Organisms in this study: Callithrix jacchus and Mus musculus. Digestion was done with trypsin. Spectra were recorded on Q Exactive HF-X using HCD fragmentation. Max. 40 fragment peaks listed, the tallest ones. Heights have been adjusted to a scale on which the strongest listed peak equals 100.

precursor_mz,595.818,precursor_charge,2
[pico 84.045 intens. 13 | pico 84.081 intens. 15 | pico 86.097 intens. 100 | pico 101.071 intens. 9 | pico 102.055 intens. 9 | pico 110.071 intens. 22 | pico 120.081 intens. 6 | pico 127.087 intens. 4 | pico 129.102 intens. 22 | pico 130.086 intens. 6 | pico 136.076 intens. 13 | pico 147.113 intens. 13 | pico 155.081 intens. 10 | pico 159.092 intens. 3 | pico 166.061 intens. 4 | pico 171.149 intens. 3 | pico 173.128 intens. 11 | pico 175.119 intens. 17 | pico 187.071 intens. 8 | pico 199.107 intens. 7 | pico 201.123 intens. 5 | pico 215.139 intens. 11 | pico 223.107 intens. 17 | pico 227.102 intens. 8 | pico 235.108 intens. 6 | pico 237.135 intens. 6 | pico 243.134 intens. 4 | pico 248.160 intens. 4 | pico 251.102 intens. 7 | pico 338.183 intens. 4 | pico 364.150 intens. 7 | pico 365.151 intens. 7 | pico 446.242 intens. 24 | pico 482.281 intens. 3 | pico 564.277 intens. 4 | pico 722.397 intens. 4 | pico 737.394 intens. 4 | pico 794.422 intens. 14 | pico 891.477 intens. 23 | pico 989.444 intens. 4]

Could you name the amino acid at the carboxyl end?
Lysine, K.

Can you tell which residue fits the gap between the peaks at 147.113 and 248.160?
Observed 101.047, residue mass 101.048, matched to threonine (T).

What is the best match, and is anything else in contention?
{"ADLPGSSTTLTK": 0.99}

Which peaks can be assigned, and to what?
86.097: immonium L/I; 446.242: y9 2+; 891.477: y9; 129.102: y1-H2O; 84.081: immonium K-NH3; 794.422: y8; 147.113: y1; 215.139: internal TL; 155.081: internal PG; 187.071: b2; 130.086: y1-NH3; 248.160: y2; 127.087: internal PG-CO